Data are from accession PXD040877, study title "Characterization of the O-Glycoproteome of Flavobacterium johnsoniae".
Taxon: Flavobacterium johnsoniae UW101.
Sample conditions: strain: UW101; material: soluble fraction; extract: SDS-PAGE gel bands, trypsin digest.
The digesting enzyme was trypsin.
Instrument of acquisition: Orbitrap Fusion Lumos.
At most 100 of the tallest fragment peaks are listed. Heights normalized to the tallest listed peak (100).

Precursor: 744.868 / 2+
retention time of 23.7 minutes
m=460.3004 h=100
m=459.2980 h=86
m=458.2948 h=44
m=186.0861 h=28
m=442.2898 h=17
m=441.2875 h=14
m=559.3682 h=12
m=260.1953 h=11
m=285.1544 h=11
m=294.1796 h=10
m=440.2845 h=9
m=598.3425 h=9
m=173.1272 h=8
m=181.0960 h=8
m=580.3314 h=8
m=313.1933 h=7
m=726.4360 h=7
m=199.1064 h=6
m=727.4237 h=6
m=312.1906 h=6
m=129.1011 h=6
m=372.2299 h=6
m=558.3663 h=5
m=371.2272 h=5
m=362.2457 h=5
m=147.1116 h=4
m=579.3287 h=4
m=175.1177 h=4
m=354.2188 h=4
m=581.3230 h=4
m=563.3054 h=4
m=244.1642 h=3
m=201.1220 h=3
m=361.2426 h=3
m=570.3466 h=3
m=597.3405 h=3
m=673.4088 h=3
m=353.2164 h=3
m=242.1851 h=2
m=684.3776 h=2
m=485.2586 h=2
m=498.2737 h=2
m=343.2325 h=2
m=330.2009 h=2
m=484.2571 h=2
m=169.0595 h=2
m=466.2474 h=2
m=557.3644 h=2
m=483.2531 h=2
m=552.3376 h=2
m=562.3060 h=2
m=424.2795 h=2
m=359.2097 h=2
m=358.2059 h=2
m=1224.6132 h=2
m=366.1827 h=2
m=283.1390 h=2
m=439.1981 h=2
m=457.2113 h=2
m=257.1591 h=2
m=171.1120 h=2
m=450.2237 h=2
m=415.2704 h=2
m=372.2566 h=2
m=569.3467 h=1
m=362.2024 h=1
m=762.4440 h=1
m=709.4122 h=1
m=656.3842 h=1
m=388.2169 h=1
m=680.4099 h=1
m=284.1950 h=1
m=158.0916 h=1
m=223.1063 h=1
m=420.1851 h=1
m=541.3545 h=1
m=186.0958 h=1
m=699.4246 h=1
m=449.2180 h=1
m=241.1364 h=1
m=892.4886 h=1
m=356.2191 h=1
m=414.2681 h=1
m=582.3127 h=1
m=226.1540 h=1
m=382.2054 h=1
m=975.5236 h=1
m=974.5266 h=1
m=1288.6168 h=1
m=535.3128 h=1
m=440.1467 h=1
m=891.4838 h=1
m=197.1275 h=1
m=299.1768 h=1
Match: TVSYM(ox)EYQVKPK, fairly confident
Mods: oxidation on M5
Chemical formula: C67H105N15O21S
Theoretical neutral mass: 1487.7330 Da
Cleavages seen: 6 of 11
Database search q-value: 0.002
From protein: Peptidoglycan-binding LysM (Fjoh_2379, A5FHB6)
Protein positions: 233-244
Order taken from the database: T1-V2, S3-M5, Y7-V9
Marked peaks: 129.1011 (y1-18), 147.1116 (y1), 173.1272 (a2), 201.1220 (b2), 226.1540 (y2-18), 244.1642 (y2), 372.2566 (y3), 762.4440 (y6), 891.4838 (y7), 974.5266 (y8-64), 975.5236 (y8-64 13C), 1224.6132 (y10-64), 1288.6168 (y10)